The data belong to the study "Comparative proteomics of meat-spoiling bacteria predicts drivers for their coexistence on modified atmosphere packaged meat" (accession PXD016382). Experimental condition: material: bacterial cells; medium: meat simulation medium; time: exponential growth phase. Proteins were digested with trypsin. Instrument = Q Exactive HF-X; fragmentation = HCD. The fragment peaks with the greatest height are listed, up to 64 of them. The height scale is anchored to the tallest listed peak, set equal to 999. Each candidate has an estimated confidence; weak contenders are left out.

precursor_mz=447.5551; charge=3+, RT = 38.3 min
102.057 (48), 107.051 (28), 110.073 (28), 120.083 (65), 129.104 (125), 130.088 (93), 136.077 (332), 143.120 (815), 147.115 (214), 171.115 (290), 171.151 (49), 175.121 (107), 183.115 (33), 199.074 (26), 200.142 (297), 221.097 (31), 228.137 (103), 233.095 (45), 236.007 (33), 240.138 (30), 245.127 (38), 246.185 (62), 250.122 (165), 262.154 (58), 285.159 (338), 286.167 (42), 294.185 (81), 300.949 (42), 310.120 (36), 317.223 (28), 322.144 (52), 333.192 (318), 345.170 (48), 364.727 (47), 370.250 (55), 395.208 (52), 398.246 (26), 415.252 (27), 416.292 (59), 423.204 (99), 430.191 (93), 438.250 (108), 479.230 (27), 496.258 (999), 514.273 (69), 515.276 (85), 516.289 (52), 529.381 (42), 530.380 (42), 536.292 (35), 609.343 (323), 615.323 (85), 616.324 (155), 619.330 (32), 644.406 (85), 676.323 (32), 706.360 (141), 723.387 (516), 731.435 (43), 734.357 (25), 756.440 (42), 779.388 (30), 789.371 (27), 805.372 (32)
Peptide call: HDGILEDEDGIK
Certainty: good
Also possible: none
Modifications: none
Theoretical neutral mass: 1339.6256 Da
Matched intensity: 11%
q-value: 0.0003
Precursor neutral mass: 1339.643 Da
Assignments: y1 (147.115) | y1-H2O (129.104) | b4 (423.204) | y1-NH3 (130.088) | a4 (395.208) | imm. E (102.057) | b3 (310.120) | b5 (536.292) | y7 (805.372) | y6 (676.323) | imm. H (110.073) | y3 (317.223)
Another precursor seems to contribute: GLNIYASR [z=2] - b2 (171.115) | y1 (175.121) | y2 (262.154) | b3 (285.159) | y3 (333.192) | b4 (398.246) | y4 (496.258) | y5 (609.343) | y6 (723.387)